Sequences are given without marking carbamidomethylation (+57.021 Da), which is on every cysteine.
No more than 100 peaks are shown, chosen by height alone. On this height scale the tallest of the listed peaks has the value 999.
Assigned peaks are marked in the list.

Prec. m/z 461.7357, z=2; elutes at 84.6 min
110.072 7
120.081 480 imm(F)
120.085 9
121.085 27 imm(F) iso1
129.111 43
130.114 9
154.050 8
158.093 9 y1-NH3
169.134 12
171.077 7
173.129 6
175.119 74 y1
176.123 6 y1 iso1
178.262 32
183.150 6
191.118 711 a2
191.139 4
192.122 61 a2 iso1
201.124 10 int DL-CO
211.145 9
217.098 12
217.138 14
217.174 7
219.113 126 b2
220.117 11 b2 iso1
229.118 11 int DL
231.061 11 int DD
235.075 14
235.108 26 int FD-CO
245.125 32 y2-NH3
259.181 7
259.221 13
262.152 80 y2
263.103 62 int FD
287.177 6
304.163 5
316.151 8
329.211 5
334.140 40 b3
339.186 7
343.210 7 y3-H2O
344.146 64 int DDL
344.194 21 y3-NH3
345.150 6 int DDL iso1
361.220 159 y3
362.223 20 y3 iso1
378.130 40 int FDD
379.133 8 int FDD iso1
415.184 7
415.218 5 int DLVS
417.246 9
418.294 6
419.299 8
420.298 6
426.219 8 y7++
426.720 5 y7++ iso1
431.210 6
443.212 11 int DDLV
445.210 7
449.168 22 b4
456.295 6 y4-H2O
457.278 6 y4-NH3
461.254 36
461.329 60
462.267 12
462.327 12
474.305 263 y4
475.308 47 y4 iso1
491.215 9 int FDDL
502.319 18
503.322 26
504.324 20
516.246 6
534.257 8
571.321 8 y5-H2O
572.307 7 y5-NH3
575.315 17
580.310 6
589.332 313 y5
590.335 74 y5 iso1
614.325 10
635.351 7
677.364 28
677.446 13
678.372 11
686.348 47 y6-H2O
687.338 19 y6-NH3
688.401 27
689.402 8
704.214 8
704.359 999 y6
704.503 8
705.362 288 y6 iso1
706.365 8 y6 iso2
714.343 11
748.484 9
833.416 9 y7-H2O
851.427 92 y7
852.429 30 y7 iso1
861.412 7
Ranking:
  AFDDLVSR (confidence 99%)
Mods: none; Chemical formula: C40H63N11O14; Calculated monoisotopic mass: 921.4556 Da; Error: +1.4 ppm; Matched intensity: 87%; Bonds covered: 7 of 7; Source protein: Probable oxidoreductase protein (RHE_CH00818, Q2KC07); Position in protein: 147-154; Protein's organism: Rhizobium etli; Observed mass: 921.457 Da

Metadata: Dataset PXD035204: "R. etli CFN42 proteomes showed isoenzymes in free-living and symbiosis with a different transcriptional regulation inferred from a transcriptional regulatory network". Sample species: Rhizobium etli CFN 42. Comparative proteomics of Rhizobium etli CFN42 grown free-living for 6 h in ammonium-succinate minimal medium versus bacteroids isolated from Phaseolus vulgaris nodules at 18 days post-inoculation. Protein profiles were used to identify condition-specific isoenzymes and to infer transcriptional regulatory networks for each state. Conditions of this sample: strain: CFN42; material: free-living cells; setting: free-living culture; time: 6 h growth; medium: minimal medium with ammonium chloride and succinate. Cleaved with trypsin. Acquired on LTQ with HCD.